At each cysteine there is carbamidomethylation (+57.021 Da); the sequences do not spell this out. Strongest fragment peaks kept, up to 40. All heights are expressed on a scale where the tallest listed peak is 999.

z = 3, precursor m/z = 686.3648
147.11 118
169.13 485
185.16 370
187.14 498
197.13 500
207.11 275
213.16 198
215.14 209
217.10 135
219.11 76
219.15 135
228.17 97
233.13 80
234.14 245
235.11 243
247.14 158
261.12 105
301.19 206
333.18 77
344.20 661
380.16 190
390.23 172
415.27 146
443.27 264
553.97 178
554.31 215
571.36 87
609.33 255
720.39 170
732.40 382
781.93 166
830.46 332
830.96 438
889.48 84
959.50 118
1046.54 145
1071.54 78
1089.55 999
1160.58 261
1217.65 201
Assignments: y(1) (147.11), y(2) (234.14), y(4) (390.23), y(8) (720.39), y(12) (1089.55), y(13) (1217.65), y(13)^2+ (609.33), y(15)^2+ (732.40), y(16)^2+ (781.93), y(17)^2+ (830.46), y(17)^3+ (553.97), b(2) (235.11), y(12)-H2O (1071.54), b(2)-H2O (217.10), b(3)-H2O (380.16), a(2) (207.11), PV-CO internal (169.13), PV internal (197.13), VF-CO internal (219.15), VK internal (228.17), YP-CO internal (233.13), VF internal (247.14), YP internal (261.12), PVF internal (344.20), PVFV internal (443.27), PVFVK internal (571.36), y(17)^3+ isotope (554.31), y(17)^2+ isotope (830.96)
Peptide candidates: {"FSYPVFVKPSNAGSSVGVSK": 0.99}
Calculated monoisotopic mass: 2056.0629 Da
Precursor mass error: +4.7 ppm
Cleavages seen: 10 of 19
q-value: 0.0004
From protein: D-alanine--D-alanine ligase (ddl, A3DGS7)
Residues: 191-210

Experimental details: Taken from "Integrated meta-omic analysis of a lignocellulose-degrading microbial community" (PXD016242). Recorded for this sample: organism: SEM1b microbial consortium (Ruminiclostridium thermocellum, Coprothermobacter proteolyticus, Methanothermobacter thermautotrophicus and others); material: cells from culture; medium: spruce cellulose medium; time: 38 h. The enzyme used for digestion was trypsin. Peptides were fragmented with HCD and the spectra were recorded on Q Exactive.